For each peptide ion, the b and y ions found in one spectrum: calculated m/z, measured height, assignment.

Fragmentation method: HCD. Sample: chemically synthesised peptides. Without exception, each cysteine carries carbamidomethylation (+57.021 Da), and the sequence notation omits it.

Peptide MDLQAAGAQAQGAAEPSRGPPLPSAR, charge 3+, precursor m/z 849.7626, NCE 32
175.119,"0.060" <y1>
247.075,"0.330" <b2>
360.159,"0.160" <b3>
430.241,"0.050" <y4>
488.217,"0.080" <b4>
559.254,"0.090" <b5>
567.823,"0.180" <y11^2+>
630.292,"0.040" <b6>
632.344,"0.030" <y12^2+>
667.862,"0.040" <y13^2+>
687.313,"0.020" <b7>
703.381,"0.030" <y14^2+>
731.892,"0.150" <y15^2+>
737.430,"0.040" <y7>
758.350,"0.010" <b8>
794.452,"0.050" <y8>
795.921,"0.130" <y16^2+>
831.440,"0.260" <y17^2+>
895.469,"0.260" <y18^2+>
930.987,"0.200" <y19^2+>
959.498,"1.000" <y20^2+>
995.017,"0.850" <y21^2+>
1030.535,"0.770" <y22^2+>
1094.565,"0.150" <y23^2+>
1134.638,"0.030" <y11>
1151.107,"0.020" <y24^2+>
1208.620,"0.020" <y25^2+>

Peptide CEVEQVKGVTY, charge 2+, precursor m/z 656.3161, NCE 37
182.081,"0.330" <y1>
283.129,"0.310" <y2>
290.081,"1.000" <b2>
389.149,"0.360" <b3>
439.219,"0.010" <y4>
465.721,"0.020" <b8^2+>
518.192,"0.110" <b4>
567.314,"0.310" <y5>
646.250,"0.090" <b5>
666.382,"0.070" <y6>
745.319,"0.050" <b6>
794.441,"0.020" <y7>
923.483,"0.040" <y8>
930.435,"0.070" <b8>
1022.552,"0.020" <y9>
1029.503,"0.010" <b9>

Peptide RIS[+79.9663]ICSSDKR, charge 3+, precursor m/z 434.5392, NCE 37
152.111,"0.020" <y2^2+>
175.119,"0.380" <y1>
209.624,"0.020" <y3^2+>
253.140,"0.060" <y4^2+>
270.192,"0.510" <b2>
296.656,"0.040" <y5^2+>
303.214,"1.000" <y2>
376.671,"0.030" <y6^2+>
418.241,"0.120" <y3>
437.191,"0.020" <b3>
505.273,"0.200" <y4>
592.305,"0.470" <y5>
710.306,"0.010" <b5>
752.336,"0.140" <y6>